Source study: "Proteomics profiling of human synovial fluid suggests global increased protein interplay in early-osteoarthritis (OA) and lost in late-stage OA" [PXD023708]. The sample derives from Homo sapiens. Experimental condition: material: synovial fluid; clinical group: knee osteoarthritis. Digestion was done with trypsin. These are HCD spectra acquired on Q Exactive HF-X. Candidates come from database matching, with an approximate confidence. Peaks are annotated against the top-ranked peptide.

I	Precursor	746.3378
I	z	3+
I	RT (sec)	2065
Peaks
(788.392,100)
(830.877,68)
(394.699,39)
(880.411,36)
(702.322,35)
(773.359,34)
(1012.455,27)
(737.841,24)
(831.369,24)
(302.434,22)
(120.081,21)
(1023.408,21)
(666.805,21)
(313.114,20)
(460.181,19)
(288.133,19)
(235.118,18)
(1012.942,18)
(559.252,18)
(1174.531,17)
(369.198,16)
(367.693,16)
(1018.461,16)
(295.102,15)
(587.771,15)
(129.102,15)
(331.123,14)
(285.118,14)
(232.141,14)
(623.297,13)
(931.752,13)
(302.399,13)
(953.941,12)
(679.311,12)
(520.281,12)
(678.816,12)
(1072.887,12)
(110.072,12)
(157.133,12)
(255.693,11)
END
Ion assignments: {"232.141": "y2", "369.198": "y3", "788.392": "y6", "394.699": "y6++", "559.252": "y9++", "1174.531": "y10", "587.771": "y10++", "623.297": "y11++", "666.805": "y12++", "702.322": "y13++", "737.841": "y14++", "773.359": "y15++", "830.877": "y16++", "880.411": "y17++", "953.941": "y18++", "331.123": "b4", "313.114": "b4-H2O", "460.181": "b5-H2O", "110.072": "imm(H)", "120.081": "imm(F)"}
Assignment: GDGTFVDAAASAGVDDPH[Carbamidomethyl]QHGR 65%; else GDGTFVDAAASAGVDDPHQH[Carbamidomethyl]GR 5%
The fragments leave the site open.